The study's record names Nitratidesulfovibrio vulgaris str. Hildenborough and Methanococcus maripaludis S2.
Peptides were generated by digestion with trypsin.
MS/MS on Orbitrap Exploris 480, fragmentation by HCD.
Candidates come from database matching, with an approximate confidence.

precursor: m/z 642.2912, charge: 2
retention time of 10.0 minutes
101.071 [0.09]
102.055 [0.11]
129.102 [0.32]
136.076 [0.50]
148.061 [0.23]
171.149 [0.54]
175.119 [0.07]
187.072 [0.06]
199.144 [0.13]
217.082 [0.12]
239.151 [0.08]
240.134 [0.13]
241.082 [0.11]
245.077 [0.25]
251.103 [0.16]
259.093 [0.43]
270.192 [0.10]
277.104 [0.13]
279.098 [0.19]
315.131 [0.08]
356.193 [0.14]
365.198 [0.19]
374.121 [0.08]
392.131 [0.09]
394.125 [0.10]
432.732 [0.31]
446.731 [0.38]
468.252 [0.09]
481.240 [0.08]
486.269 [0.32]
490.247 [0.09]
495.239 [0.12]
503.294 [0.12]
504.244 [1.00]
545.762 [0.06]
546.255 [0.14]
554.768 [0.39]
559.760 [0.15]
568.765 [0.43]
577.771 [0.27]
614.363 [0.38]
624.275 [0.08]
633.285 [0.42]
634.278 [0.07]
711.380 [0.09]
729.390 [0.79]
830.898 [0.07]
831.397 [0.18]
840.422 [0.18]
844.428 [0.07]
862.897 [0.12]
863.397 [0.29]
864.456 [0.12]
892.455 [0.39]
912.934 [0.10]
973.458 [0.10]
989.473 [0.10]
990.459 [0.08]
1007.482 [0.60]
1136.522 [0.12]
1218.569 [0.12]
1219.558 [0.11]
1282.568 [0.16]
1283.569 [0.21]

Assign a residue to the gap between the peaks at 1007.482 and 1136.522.
Between the peaks lies a gap of 129.040, matching glutamate (E), for which the residue mass is 129.043.

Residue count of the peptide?
Peptide length = 10 residues.

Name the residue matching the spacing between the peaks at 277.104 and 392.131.
For a gap of 115.027, the match is aspartate (D), with residue mass 115.027.

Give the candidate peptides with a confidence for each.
{"RLSEKDYDEE": "high"}

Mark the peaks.
| m/z | ion |
|---|---|
| 504.244 | b8++ |
| 729.390 | b6 |
| 1007.482 | b8 |
| 136.076 | imm(Y) |
| 568.765 | b9++ |
| 259.093 | y2-H2O |
| 633.285 | p-H2O++ |
| 892.455 | b7 |
| 446.731 | b7++ |
| 614.363 | b5 |
| 486.269 | b4 |
| 245.077 | int. DE |
| 148.061 | y1 |
| 1283.569 | p |
| 279.098 | int. DY |
| 365.198 | b6++ |
| 251.103 | int. DY-CO |
| 559.760 | b9-H2O++ |
| 356.193 | b6-H2O++ |
| 277.104 | y2 |
| 864.456 | a7 |
| 495.239 | b8-H2O++ |
| 1136.522 | b9 |
| 217.082 | int. SE |
| 102.055 | imm(E) |
| 270.192 | b2 |
| 989.473 | b8-H2O |
| 394.125 | int. DYD |
| 468.252 | b4-H2O |
| 392.131 | y3 |
| 711.380 | b6-H2O |
| 990.459 | b8-NH3 |
| 374.121 | y3-H2O |

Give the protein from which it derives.
Nicotinamide-nucleotide adenylyltransferase (MMP1578, Q6LWX6, Methanococcus maripaludis), residues 162 to 171.

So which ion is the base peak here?
The signal at m/z 504.244 is annotated b8++: the first 8 residues (RLSEKDYD), charge 2+.

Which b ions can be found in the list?
b2, b4, b5, b6, b7, b8 and b9.